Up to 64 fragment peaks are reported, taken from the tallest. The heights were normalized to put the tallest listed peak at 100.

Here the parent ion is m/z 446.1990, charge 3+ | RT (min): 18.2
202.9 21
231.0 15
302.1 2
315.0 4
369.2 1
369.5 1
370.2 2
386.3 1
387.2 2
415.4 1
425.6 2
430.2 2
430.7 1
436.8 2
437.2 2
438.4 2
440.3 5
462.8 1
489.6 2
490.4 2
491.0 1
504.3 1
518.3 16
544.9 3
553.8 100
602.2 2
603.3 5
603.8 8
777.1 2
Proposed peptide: MVAGGAAAHSDHGR [90%]
Theoretical neutral mass: 1335.6102 Da; Intensity explained: 81%; Bonds covered: 4 of 13; From protein: Carbon monoxide dehydrogenase (cdhA1, A0A975BHE3); Position in protein: 103-116; Taxon: Desulfonema magnum
Peak labels: a2 at 202.9, b2 at 231.0, b3 at 302.1, precursor-H2O+++ at 440.3, y10++ at 489.6, y11++ at 518.3, y12++ at 553.8, y13++ at 603.8

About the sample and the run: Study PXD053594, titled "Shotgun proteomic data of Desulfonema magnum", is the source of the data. Organism: Desulfonema magnum str. Montpellier. Experimental condition: material: cells; medium: benzoate; extract: whole-cell lysate, in-solution tryptic digest (shotgun). Proteolysis was carried out with trypsin. Recorded on Bruker Daltonics amaZon series. Expect fragment mass errors of up to 0.5 m/z.